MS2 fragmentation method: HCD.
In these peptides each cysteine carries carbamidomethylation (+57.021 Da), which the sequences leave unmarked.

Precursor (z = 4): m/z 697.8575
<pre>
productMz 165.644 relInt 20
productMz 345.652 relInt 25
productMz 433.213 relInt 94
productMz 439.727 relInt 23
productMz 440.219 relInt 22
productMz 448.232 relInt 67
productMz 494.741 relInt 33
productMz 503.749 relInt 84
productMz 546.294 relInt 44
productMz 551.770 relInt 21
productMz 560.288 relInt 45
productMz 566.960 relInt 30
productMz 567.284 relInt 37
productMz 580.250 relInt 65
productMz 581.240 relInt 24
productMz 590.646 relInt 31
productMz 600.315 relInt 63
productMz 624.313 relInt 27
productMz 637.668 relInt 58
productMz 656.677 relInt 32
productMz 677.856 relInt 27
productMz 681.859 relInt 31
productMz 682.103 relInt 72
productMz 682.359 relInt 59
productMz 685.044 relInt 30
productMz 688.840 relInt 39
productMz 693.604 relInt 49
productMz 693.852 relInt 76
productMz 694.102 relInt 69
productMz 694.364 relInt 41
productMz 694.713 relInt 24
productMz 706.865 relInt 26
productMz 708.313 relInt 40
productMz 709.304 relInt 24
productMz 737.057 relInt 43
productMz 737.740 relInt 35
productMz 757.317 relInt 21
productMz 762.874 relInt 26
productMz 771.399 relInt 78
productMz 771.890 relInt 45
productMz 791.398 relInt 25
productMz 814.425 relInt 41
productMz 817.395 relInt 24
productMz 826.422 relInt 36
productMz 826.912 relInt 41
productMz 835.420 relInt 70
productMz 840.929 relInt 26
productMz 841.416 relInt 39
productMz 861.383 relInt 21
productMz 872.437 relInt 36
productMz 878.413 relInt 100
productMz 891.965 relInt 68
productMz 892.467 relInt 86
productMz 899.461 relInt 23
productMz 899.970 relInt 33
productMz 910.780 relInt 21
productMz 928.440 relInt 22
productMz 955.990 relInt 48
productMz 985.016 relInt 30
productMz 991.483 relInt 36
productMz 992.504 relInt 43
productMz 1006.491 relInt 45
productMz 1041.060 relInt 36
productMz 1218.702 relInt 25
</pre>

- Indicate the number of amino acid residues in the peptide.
  Peptide length = 24 residues.

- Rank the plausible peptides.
  KREFTESQLQEGKHVIGLQM(+15.99)GSNR, very strong

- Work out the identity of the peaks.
  345.652 y_6-H2O 2+; 433.213 y_4; 439.727 b_7 2+; 494.741 b_8-H2O 2+; 503.749 b_8 2+; 551.770 b_9-NH3 2+; 560.288 b_9 2+; 566.960 b_14 3+; 580.250 y_5; 624.313 b_10 2+; 637.668 b_16 3+; 656.677 b_17 3+; 681.859 precursor-CH4SO 4+; 682.103 precursor-CH4SO 4+ iso1; 682.359 precursor-CH4SO 4+ iso2; 688.840 b_11 2+; 693.604 precursor-NH3 4+; 693.852 precursor-NH3 4+ iso1; 694.102 precursor-NH3 4+ iso2; 694.364 b_18 3+; 706.865 y_13 2+; 708.313 y_6; 737.057 b_19 3+; 762.874 y_14-NH3 2+; 771.399 y_14 2+; 791.398 b_6; 826.422 y_15-H2O 2+; 826.912 y_15-NH3 2+; 835.420 y_15 2+; 840.929 b_14-H2O 2+; 841.416 b_14-NH3 2+; 861.383 y_8-NH3; 878.413 y_8; 891.965 y_16 2+; 892.467 y_16 2+ iso1; 899.461 b_15 2+; 899.970 b_15 2+ iso1; 955.990 b_16 2+; 991.483 y_9; 1006.491 b_8; 1041.060 b_18 2+

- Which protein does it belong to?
  Transgelin (TAGLN, Q01995), residues 160 to 183.